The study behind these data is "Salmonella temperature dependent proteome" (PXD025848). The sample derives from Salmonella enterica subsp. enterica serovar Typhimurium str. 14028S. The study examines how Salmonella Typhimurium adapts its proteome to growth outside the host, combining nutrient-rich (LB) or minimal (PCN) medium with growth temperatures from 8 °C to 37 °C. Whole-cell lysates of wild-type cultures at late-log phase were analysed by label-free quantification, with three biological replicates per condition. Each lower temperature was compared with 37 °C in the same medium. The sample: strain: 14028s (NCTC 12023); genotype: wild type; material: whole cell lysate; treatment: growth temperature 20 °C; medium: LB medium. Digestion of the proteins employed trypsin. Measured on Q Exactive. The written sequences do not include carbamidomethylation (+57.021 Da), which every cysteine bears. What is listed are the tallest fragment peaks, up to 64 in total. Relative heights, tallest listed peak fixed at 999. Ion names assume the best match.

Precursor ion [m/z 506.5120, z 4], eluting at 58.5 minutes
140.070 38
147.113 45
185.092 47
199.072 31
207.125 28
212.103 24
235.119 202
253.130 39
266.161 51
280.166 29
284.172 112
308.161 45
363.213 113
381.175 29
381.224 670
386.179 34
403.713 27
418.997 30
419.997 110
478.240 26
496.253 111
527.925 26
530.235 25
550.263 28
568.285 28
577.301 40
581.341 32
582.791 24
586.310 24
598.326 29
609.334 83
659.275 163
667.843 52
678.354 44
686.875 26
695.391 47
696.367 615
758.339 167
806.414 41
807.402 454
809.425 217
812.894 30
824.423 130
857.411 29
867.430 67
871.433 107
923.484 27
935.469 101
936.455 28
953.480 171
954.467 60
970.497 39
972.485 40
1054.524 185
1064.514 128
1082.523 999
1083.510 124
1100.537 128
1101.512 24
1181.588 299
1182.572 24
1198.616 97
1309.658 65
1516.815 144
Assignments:
147.113,y1
207.125,internal PH-CO
212.103,b2-H2O
235.119,internal PH
266.161,y2-H2O
284.172,y2
363.213,y3-H2O
381.224,y3
386.179,internal RNN[Deamidated]
403.713,y7-H2O++
478.240,y4-H2O
496.253,y4
527.925,y14+++
581.341,b5-NH3
609.334,y5
678.354,y6-H2O
695.391,b6-NH3
696.367,y6
806.414,y7-H2O
807.402,y7-NH3
809.425,b7-H2O
812.894,b15-H2O++
824.423,y7
867.430,b8-NH3
923.484,y8
953.480,b9-H2O
954.467,b9-NH3
1082.523,b10-H2O
1083.510,b10-NH3
1100.537,b10
1181.588,b11-H2O
1182.572,b11-NH3
1309.658,b12-H2O
Hits:
1) QTLVRNN[Deamidated]GSEVQSLDPHK (confidence 75%)
2) QTLVRN[Deamidated]NGSEVQSLDPHK (confidence 20%)